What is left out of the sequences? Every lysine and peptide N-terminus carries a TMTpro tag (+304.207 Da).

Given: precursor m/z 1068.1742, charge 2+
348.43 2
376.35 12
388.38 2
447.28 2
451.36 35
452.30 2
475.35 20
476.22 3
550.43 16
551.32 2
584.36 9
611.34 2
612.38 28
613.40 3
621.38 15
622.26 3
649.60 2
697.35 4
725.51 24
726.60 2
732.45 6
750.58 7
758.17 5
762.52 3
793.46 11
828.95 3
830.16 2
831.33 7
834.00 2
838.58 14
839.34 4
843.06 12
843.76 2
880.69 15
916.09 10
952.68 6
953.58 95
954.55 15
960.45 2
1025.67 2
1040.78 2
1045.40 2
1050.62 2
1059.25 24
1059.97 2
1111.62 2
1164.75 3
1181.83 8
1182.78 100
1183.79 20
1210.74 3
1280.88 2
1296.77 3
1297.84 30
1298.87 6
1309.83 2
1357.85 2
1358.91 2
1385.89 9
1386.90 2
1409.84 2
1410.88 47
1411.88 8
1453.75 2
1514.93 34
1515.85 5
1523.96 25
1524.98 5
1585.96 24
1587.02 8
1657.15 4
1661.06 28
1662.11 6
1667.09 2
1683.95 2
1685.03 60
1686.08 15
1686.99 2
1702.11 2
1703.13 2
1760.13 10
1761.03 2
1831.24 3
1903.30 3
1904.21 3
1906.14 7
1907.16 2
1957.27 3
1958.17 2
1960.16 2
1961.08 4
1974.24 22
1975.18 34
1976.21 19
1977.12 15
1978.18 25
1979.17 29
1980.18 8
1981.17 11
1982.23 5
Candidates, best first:
1. AVHILDKEAVK [99%]
Modifications: only the fixed ones
Chemical formula: C79[13C]21H170N18[15N]6O25
Monoisotopic mass: 2134.3296 Da
Error: +2.0 ppm
Intensity explained: 73%
Bond coverage: 10 of 10
Neutral mass: 2134.334 Da
Stretches of unproven order: none
Identified fragments: 1182.78 = y5, 953.58 = b6, 1685.03 = b10, 1410.88 = y7, 451.36 = y1, 1514.93 = b8, 1297.84 = y6, 612.38 = b3, 1661.06 = y9, 1523.96 = y8, 1585.96 = b9, 725.51 = b4, 1059.25 = precursor-H2O^2+, 1183.79 = y5 iso1, 475.35 = b2, 550.43 = y2, 880.69 = y10^2+, 621.38 = y3, 1686.08 = b10 iso1, 954.55 = b6 iso1, 838.58 = b5, 843.06 = b10^2+, 376.35 = b1, 793.46 = b9^2+, 1760.13 = y10, 1385.89 = b7, 584.36 = a3, 1411.88 = y7 iso1, 1587.02 = b9 iso1, 750.58 = y4, 1662.11 = y9 iso1, 732.45 = y4-H2O, 1298.87 = y6 iso1, 1515.85 = b8 iso1, 1524.98 = y8 iso1, 622.26 = y3 iso1, 613.40 = b3 iso1, 1164.75 = y5-H2O, 762.52 = y8^2+, 476.22 = b2 iso1, 1357.85 = a7, 452.30 = y1 iso1, 726.60 = b4 iso1, 1667.09 = b10-H2O, 1761.03 = y10 iso1, 1386.90 = b7 iso1, 551.32 = y2 iso1

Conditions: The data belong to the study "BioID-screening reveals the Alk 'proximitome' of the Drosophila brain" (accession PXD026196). Origin (species): Drosophila melanogaster. Conditions of this sample: material: larval brain; extract: streptavidin pull-down of biotinylated proteins. The peptides come from proteins digested with trypsin. Spectra from Orbitrap Fusion Lumos, fragmentation method CID. The fragment scans are low resolution (about ±0.5 m/z).